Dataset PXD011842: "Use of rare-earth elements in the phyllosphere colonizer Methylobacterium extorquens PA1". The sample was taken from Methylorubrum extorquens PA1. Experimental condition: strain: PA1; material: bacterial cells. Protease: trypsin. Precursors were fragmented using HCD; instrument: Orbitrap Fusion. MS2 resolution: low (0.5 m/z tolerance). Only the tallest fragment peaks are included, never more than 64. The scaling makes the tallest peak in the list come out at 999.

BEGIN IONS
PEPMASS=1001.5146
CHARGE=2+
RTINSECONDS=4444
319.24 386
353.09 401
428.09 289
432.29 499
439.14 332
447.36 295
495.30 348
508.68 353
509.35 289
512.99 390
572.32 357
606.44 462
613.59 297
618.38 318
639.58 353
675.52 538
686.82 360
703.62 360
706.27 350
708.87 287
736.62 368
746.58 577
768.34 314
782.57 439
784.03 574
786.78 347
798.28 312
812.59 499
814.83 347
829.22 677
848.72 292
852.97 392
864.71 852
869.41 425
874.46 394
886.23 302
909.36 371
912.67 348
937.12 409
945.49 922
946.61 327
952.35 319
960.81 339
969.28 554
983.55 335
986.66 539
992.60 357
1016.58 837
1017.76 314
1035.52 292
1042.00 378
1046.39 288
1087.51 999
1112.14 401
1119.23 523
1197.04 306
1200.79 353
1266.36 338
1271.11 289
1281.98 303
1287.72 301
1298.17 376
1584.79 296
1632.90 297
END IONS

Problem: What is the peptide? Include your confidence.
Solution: {"GSEASVALSLAAAQAGGEIGSR": "very high"}

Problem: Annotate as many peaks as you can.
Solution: 319.24 = y3, 618.38 = y6, 675.52 = y7, 746.58 = y8, 874.46 = y9, 945.49 = y10, 1016.58 = y11, 1087.51 = y12, 1200.79 = y13, 1287.72 = y14, 736.62 = y16(2+), 986.66 = b11, 432.29 = y4 or b5, 992.60 = parent-18(2+), 946.61 = y10 13C, 1017.76 = y11 13C

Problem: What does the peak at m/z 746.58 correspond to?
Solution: m/z 746.58, ion y8, the last 8 residues (AGGEIGSR), charge 1+.

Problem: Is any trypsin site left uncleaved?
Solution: None were missed.

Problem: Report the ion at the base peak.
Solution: Assignment for m/z 1087.51: y12, i.e. the last 12 residues (AAAQAGGEIGSR), charge 1+.